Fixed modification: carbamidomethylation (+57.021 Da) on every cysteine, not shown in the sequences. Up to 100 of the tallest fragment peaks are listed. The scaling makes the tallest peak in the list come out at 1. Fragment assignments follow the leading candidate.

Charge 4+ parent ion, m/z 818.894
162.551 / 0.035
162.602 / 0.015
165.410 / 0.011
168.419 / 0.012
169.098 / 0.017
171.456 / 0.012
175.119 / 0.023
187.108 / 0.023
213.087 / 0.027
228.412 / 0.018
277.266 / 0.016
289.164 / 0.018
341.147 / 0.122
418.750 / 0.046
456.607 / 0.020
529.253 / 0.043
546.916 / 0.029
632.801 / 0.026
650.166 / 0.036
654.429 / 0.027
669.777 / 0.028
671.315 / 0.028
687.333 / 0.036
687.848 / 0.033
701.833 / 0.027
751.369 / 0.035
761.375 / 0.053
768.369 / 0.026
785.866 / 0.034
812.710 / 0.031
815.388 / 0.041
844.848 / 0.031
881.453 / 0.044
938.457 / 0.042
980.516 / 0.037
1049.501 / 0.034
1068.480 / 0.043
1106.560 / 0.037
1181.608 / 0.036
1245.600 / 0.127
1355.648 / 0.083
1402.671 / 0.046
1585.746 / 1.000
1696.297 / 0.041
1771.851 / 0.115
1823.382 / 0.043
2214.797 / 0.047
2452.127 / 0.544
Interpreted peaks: 169.098 -> internal VS-H2O | 175.119 -> y1+ | 187.108 -> internal VS | 213.087 -> internal PD | 341.147 -> internal PDQ | 529.253 -> y14+++ | 687.333 -> y12++ | 701.833 -> b12++ | 751.369 -> b13++ | 768.369 -> internal PHLQYE | 785.866 -> b14-H2O++ | 815.388 -> y7+ | 881.453 -> b7+ | 980.516 -> b8+ | 1049.501 -> y9+ | 1106.560 -> b10-H2O+ | 1181.608 -> y11-CH4SO+ | 1245.600 -> y11+ | 1355.648 -> y12-H2O+ | 1402.671 -> b12+ | 1585.746 -> y14+ | 1771.851 -> y16+
Proposed sequence: IPHLQYEVGSYDVSVPDQPVSFDAIHGM(+15.99)R (90%)
Chemical formula: C146H218N38O46S; Calculated monoisotopic mass: 3271.5608 Da; From protein: Microtubule-associated protein 1B-like isoform X1 (LOC113066880, A0A6P6ME03); Observed mass: 3271.547 Da

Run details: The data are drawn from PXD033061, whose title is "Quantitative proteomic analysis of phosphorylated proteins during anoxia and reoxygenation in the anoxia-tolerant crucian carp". The sample is from Carassius carassius. The sample: material: brain; extract: phosphopeptides (TiO2 enrichment). Cleavage enzyme: trypsin. MS/MS acquired on Q Exactive.